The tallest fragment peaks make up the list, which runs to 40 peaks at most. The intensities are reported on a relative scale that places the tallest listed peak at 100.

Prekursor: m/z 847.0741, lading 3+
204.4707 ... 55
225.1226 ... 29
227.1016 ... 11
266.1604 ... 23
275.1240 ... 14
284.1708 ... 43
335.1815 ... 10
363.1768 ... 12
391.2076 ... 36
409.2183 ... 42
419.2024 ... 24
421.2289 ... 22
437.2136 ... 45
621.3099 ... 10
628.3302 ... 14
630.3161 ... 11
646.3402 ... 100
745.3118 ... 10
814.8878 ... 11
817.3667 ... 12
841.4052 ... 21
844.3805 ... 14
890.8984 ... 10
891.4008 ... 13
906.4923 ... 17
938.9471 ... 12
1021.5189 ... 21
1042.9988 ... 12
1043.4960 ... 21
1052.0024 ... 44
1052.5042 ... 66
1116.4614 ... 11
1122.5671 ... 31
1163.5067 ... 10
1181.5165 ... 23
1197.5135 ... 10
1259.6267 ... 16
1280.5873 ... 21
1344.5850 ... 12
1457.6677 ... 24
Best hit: [Acetyl]-LSGHPEFEAGNVHTDFIPQHHK - 85%
Mods: acetylation on the N-terminus; Molecular formula: C114H163N33O34; Theoretical neutral mass: 2538.2040 Da; Cleavages seen: 11 of 21; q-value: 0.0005; From protein: Methylcrotonoyl-CoA carboxylase subunit alpha, mitochondrial (Mccc1, Q99MR8); Location: 469-490; Organism: Mus musculus; Observed mass: 2538.200 Da
Peak annotations:
204.4707 ... 55 [?]
225.1226 ... 29 [b2-H2O]
227.1016 ... 11 [int(PE)]
266.1604 ... 23 [y2-H2O]
275.1240 ... 14 [int(HH)]
284.1708 ... 43 [y2]
335.1815 ... 10 [?]
363.1768 ... 12 [int(PQH)]
391.2076 ... 36 [?]
409.2183 ... 42 [a4]
419.2024 ... 24 [b4-H2O]
421.2289 ... 22 [y3]
437.2136 ... 45 [b4]
621.3099 ... 10 [y10-H2O++]
628.3302 ... 14 [?]
630.3161 ... 11 [y10++]
646.3402 ... 100 [y5]
745.3118 ... 10 [?]
814.8878 ... 11 [?]
817.3667 ... 12 [b15++]
841.4052 ... 21 [precursor-NH3+++]
844.3805 ... 14 [?]
890.8984 ... 10 [b16++]
891.4008 ... 13 [b16++ iso1]
906.4923 ... 17 [y7]
938.9471 ... 12 [y16++]
1021.5189 ... 21 [y8]
1042.9988 ... 12 [y18-H2O++]
1043.4960 ... 21 [y18-NH3++]
1052.0024 ... 44 [y18++]
1052.5042 ... 66 [y18++ iso1]
1116.4614 ... 11 [?]
1122.5671 ... 31 [y9]
1163.5067 ... 10 [b11-H2O]
1181.5165 ... 23 [b11]
1197.5135 ... 10 [?]
1259.6267 ... 16 [y10]
1280.5873 ... 21 [b12]
1344.5850 ... 12 [?]
1457.6677 ... 24 [?]

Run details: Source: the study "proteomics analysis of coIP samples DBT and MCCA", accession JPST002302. organism=Mus musculus. Co-immunoprecipitation proteomics from mouse hearts to examine interaction partners of BCKDH complex component DBT and of MCCA in wild type versus mitolnc-deficient mice. Specific antibody pull-downs are compared with IgG control pull-downs, with three biological replicates per group, each analysed as several runs. Sample details: treatment: anti-MCCA antibody pull-down. The digestion used trypsin. Instrument used: Q Exactive. Fragmentation used: HCD.